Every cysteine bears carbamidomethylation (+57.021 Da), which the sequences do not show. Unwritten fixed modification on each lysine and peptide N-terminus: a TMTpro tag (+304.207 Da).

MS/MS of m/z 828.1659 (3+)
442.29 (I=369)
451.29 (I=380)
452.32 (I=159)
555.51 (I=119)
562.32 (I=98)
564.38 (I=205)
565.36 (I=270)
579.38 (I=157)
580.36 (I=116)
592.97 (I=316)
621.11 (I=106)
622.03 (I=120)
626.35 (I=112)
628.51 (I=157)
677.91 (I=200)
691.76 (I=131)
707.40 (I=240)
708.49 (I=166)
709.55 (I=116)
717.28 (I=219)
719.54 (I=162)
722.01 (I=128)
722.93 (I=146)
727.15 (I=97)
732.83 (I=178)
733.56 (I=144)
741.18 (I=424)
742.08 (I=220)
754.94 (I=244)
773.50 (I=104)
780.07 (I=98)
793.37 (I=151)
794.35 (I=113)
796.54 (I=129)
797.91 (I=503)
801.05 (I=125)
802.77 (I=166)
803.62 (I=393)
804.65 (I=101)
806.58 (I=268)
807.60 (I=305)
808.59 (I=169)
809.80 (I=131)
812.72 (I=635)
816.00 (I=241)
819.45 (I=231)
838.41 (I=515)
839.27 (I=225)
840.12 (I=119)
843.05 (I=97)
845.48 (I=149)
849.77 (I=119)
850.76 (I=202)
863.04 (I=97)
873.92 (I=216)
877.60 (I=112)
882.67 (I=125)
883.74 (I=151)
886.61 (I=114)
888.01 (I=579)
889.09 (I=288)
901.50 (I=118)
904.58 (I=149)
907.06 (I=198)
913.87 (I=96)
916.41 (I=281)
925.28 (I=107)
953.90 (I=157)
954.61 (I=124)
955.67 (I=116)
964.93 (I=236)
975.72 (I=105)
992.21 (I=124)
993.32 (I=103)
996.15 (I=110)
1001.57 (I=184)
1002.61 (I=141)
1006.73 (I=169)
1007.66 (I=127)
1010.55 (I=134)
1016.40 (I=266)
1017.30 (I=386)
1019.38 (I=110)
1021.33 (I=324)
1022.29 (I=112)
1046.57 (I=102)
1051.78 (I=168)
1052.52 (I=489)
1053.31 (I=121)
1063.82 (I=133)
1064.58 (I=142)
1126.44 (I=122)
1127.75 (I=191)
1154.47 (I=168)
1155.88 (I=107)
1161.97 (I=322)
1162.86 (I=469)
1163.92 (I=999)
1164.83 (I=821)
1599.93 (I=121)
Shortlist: {"HLAFIDQLIEDKK": "secure, 99%"}
Share of listed intensity explained: 15%
Bond coverage: 10 of 12
From protein: Centrosomal protein of 131 kDa (CEP131, Q9UPN4)
Protein positions: 630-642
Protein's organism: Homo sapiens
Precursor neutral mass: 2481.476 Da
Stretches of unproven order: L2-A3, E10-D11
What each peak is: 442.29 = b1+, 451.29 = y1+, 452.32 = y1+ isotope, 565.36 = b7++, 622.03 = b8++, 626.35 = b3+, 741.18 = y7++, 773.50 = b4+, 883.74 = y2+, 886.61 = b5+, 1001.57 = b6+, 1002.61 = b6+ isotope, 1021.33 = y12++, 1127.75 = y4+, 1599.93 = b11+

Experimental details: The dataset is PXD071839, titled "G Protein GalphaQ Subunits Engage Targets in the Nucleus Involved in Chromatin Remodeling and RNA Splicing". Origin (species): Homo sapiens. Conditions of this sample: strain: HEK293A; material: cells; extract: streptavidin pulldown of biotinylated proteins; multiplexed conditions: Galphaq(Q209L)-TurboID, Galphaq(wild type)-TurboID, TurboID-CaaX control. Peptides were generated by digestion with trypsin. MS/MS on Orbitrap Fusion, fragmentation by CID. The fragment scans are low resolution (about ±0.5 m/z).